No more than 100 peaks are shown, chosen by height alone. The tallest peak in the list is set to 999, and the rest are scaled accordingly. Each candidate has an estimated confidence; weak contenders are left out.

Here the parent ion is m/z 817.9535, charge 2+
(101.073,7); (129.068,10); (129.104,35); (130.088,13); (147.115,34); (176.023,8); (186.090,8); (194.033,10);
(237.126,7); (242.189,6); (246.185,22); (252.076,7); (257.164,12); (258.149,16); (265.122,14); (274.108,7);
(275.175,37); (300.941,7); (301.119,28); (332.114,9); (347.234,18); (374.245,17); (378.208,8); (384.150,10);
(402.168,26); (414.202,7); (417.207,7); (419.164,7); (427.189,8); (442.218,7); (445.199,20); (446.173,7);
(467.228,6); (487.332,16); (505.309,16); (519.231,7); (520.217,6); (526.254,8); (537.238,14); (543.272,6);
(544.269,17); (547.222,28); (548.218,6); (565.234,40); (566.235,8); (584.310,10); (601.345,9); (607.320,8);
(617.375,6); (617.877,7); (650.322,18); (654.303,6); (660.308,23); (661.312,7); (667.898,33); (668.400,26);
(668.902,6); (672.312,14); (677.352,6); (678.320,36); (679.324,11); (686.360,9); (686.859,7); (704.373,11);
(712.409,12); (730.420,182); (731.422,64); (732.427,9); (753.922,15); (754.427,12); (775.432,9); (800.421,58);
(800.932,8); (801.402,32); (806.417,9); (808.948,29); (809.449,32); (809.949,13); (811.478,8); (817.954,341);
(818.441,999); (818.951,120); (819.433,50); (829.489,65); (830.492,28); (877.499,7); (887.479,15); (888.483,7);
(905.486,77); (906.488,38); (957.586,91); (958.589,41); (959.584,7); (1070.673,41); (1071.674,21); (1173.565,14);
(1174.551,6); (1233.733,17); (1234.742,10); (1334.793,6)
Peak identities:
mz,ion
817.954,p++
730.420,y7
957.586,y9
905.486,b9
829.489,y8
731.422,y7 isotope
1070.673,y10
958.589,y9 isotope
565.234,b6
906.488,b9 isotope
678.320,b7
129.104,y1-H2O
147.115,y1
667.898,y12++
809.449,p-H2O++ isotope
808.948,p-H2O++
301.119,b4
830.492,y8 isotope
547.222,b6-H2O
402.168,b5
668.400,y12++ isotope
660.308,b7-H2O
246.185,y2
1071.674,y10 isotope
650.322,a7
347.234,y3
1233.733,y11
505.309,y5
753.922,y14++
887.479,b9-H2O
265.122,TY internal
537.238,a6
809.949,p-H2O++ 2nd isotope
130.088,y1-NH3
712.409,y7-H2O
754.427,y14++ isotope
679.324,b7 isotope
584.310,PQGTTV internal
129.068,b2
1234.742,y11 isotope
806.417,b8
686.360,b14-H2O++
732.427,y7 2nd isotope
566.235,b6 isotope
378.208,TYI internal
811.478,y8-H2O
186.090,b3
661.312,b7-H2O isotope
959.584,y9 2nd isotope
617.877,y11++ isotope
101.073,a2
274.108,GDT internal
237.126,TY-CO internal
888.483,b9-H2O isotope
686.859,b14-H2O++ isotope
668.902,y12++ 2nd isotope
617.375,y11++
1334.793,y12
242.189,IK internal
Best match: GAGDTYIKVPQGTTVK (confidence 0.99)
Formula: C72H119N19O24
Monoisotopic mass: 1633.8675 Da
Precursor error: +15.2 ppm
Explained intensity: 52%
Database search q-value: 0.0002
Source protein: GTPase Obg (obgE, A0A2R7ZZN9)

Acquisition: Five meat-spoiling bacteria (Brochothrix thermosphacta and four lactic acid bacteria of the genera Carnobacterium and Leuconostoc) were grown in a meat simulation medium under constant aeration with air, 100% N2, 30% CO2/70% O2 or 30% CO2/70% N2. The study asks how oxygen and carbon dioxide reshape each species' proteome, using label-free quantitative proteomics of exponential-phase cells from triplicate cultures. Sample conditions: material: bacterial cells; medium: meat simulation medium; time: exponential growth phase. Protein digestion was performed with trypsin. Spectra from Q Exactive HF-X, fragmentation method HCD.